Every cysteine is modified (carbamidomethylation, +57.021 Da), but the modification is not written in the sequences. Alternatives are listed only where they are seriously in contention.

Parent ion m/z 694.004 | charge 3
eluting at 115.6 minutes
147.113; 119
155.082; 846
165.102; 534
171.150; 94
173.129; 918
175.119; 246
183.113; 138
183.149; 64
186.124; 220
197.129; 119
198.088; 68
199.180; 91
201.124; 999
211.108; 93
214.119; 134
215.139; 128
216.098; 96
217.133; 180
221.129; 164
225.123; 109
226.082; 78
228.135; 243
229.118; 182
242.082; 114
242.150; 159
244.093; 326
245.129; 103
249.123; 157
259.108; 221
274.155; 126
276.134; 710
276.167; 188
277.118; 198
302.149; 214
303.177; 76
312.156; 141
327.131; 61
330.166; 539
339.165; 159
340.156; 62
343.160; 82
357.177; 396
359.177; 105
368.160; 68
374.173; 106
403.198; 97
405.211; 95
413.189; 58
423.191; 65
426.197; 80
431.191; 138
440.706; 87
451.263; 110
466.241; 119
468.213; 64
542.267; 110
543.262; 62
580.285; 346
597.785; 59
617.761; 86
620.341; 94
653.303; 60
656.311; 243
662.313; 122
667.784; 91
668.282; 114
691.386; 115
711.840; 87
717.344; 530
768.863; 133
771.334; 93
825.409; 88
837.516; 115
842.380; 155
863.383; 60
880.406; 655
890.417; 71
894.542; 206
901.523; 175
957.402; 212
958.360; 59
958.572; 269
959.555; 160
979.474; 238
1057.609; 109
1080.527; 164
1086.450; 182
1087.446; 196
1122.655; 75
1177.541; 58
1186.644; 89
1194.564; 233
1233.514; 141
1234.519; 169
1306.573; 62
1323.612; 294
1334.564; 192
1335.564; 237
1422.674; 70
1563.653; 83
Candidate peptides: {"GPFELNVENTVYHNYQR": 0.99}
Elemental formula: C93H134N26O29; Calculated monoisotopic mass: 2078.9810 Da; Protein: DNA replication licensing factor MCM2 (mcm-2, Q9XXI9); Species: Caenorhabditis elegans; Order not fixed by the main ion series: G1-P2
Ions assigned: b2 155.082 | y1 175.119 | a3 274.155 | b3 302.149 | y2 303.177 | internal ELN-H2O 339.165 | internal NVE 343.160 | internal ELN 357.177 | y5^2+ 359.177 | internal PFE 374.173 | a4 403.198 | b4 431.191 | y6^2+ 440.706 | y3 466.241 | y4 580.285 | y9^2+ 597.785 | y10-H2O^2+ 653.303 | y10^2+ 662.313 | y11^2+ 711.840 | y5 717.344 | y12^2+ 768.863 | y13^2+ 825.409 | y6-NH3 863.383 | y6 880.406 | y7 979.474 | y8 1080.527 | y9-NH3 1177.541 | y9 1194.564 | y10-NH3 1306.573 | y10 1323.612 | y11 1422.674

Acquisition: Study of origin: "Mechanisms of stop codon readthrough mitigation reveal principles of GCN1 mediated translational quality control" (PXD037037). Species in the dataset: Caenorhabditis elegans and Homo sapiens. Proteins were proteolysed with trypsin. Spectra were recorded on Q Exactive HF using HCD fragmentation.